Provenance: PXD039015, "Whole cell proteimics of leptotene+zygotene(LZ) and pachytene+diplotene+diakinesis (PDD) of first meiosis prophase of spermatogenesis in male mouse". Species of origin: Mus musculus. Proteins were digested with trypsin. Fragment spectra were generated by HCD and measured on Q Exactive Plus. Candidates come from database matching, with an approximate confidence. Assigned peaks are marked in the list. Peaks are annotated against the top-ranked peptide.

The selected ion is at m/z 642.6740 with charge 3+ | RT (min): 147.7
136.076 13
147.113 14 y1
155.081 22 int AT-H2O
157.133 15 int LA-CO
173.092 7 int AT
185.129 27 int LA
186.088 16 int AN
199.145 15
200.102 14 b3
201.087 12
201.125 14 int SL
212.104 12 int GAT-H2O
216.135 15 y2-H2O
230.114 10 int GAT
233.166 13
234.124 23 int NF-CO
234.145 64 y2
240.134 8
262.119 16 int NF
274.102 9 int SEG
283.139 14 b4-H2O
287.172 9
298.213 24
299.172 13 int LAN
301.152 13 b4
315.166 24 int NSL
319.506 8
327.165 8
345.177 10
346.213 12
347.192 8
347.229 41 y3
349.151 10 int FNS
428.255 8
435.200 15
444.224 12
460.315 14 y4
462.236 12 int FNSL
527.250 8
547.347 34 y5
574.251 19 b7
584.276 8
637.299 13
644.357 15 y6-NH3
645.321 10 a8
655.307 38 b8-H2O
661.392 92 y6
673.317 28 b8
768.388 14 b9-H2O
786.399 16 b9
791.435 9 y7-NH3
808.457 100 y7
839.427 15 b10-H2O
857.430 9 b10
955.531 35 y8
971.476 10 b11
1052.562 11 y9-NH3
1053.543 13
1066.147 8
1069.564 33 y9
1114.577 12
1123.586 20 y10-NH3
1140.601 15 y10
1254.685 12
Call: AGATSEGVLANFFNSLLSK
Confidence in the match: almost certain, 99%
Chemical formula: C86H136N22O28
Mass error: +5.6 ppm
Explained intensity: 79%
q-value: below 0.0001
Species: Mus musculus
Order not fixed by the main ion series: A1-A3, S5-G7